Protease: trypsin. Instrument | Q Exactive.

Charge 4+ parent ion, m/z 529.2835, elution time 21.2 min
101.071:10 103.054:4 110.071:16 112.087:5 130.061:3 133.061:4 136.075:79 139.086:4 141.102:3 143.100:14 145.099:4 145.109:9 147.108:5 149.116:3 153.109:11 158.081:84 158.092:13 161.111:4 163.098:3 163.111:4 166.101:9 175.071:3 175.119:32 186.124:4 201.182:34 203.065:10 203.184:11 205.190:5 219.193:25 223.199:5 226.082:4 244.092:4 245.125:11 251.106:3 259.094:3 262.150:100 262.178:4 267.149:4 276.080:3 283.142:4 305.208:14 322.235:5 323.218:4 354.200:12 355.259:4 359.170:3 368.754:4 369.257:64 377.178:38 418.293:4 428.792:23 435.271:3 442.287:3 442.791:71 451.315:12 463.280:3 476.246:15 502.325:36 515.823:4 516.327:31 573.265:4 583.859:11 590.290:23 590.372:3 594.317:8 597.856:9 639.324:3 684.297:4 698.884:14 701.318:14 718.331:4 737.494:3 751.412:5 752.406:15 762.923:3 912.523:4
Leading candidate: (+304.21)-K(+304.21)FFYSDQNVDSR
Match confidence: 99%
Modified residues: an iTRAQ 8-plex tag on the N-terminus and an iTRAQ 8-plex tag on K1
Monoisotopic mass: 2113.1054 Da
Intensity explained: 54%
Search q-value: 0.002
Neutral mass: 2113.105 Da
Identified fragments:
- y2, 262.150
- Y immonium, 136.075
- b2^2, 442.791
- b1^2, 369.257
- y3, 377.178
- y1, 175.119
- b3^2, 516.327
- y5, 590.290
- y4, 476.246
- b6^2, 698.884
- y6-17, 701.318
- y1-17, 158.092
- y2-17, 245.125
- Q immonium, 101.071
- internal-SD, 203.065
- b4^2, 597.856
- R-17 immonium, 112.087
- internal-DQ, 244.092
- y5-17, 573.265
- y3-18, 359.170
- internal-SD-28, 175.071
- b7^2, 762.923